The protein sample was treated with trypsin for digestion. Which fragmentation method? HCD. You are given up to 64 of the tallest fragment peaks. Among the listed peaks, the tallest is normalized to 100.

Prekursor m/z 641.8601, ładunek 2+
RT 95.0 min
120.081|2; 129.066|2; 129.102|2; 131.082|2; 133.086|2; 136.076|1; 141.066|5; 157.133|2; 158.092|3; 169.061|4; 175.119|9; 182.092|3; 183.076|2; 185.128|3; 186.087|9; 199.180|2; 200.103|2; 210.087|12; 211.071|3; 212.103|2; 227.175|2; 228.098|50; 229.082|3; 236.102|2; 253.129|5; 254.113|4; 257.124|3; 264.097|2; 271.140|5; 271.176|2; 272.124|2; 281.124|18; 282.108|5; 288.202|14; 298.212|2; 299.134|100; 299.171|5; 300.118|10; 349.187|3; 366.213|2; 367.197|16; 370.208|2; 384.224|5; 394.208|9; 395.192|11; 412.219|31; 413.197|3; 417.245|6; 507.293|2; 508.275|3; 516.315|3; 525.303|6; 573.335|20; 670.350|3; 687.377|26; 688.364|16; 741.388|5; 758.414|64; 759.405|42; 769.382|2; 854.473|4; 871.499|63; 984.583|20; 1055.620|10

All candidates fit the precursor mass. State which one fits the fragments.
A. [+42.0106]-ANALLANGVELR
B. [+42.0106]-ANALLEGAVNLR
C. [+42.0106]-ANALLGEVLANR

Option A. Counting the matched b and y ions gives 14 for A, 10 for B and 9 for C.

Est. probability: 99%
Identified fragments: int(AL-CO) 157.133, y1-NH3+ 158.092, y1+ 175.119, int(AL) 185.128, int(NA) 186.087, int(LL-CO) 199.180, a2+ 200.103, b2-H2O+ 210.087, b2-NH3+ 211.071, int(LL) 227.175, b2+ 228.098, a3+ 271.140, y2-NH3+ 271.176, b3-H2O+ 281.124, b3-NH3+ 282.108, y2+ 288.202, int(ALL) 298.212, b3+ 299.134, int(NAL) 299.171, a4+ 384.224, b4-H2O+ 394.208, b4-NH3+ 395.192, b4+ 412.219, y3+ 417.245, b5-H2O+ 507.293, b5-NH3+ 508.275, y4+ 516.315, b5+ 525.303, y5+ 573.335, y6-NH3+ 670.350, y6+ 687.377, y7-NH3+ 741.388, y7+ 758.414, y8-NH3+ 854.473, y8+ 871.499, y9+ 984.583, y10+ 1055.620